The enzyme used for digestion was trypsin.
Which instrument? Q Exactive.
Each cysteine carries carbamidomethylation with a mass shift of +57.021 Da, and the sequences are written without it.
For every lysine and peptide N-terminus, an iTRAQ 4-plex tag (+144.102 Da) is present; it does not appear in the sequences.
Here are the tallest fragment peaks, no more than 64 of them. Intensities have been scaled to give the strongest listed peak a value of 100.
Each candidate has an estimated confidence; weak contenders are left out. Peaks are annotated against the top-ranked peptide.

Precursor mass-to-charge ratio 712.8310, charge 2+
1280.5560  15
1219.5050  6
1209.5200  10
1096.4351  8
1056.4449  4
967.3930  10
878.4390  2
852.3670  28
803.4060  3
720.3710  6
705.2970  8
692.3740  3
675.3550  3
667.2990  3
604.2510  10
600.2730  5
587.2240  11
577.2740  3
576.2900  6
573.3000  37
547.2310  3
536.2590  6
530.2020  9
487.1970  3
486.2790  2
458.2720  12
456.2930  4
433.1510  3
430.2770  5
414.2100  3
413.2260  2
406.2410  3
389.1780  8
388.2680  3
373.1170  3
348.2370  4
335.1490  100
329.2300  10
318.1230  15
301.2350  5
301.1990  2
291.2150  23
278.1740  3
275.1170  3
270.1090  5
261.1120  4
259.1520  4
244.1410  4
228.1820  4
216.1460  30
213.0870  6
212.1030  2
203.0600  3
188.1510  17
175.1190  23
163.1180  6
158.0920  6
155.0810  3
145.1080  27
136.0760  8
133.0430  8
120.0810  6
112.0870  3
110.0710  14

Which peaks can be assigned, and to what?
m/z 175.12: y1+ +R
m/z 335.15: y2+ +C
m/z 547.23: y4+ +PD
m/z 604.25: y5+ +G
m/z 705.30: y6+ +T
m/z 852.37: y7+ +F
m/z 967.39: y8+ +D
m/z 1096.44: y9+ +E
m/z 1209.52: y10+ +L
m/z 216.15: b1+ +A
m/z 329.23: b2+ +L
m/z 458.27: b3+ +E
m/z 573.30: b4+ +D
m/z 720.37: b5+ +F
m/z 878.44: b7+ +TG
m/z 158.09: y1-NH3+
m/z 318.12: y2-NH3+
m/z 433.15: y3-NH3+
m/z 530.20: y4-NH3+
m/z 587.22: y5-NH3+
m/z 803.41: b6-H2O+
m/z 188.15: a1+
m/z 301.24: a2+
m/z 430.28: a3+
m/z 692.37: a5+
m/z 155.08: int(GP)
m/z 213.09: int(PD)
m/z 270.11: int(GPD)
m/z 373.12: int(PDC)
m/z 112.09: imm. R-NH3
m/z 120.08: imm. F
m/z 133.04: imm. C(cam)
m/z 145.11: whole tag

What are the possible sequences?
ALEDFTGPDCR
Match confidence: 0.99

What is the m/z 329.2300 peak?
m/z 329.2300 corresponds to b2+, i.e. the first 2 residues (AL), charge 1+.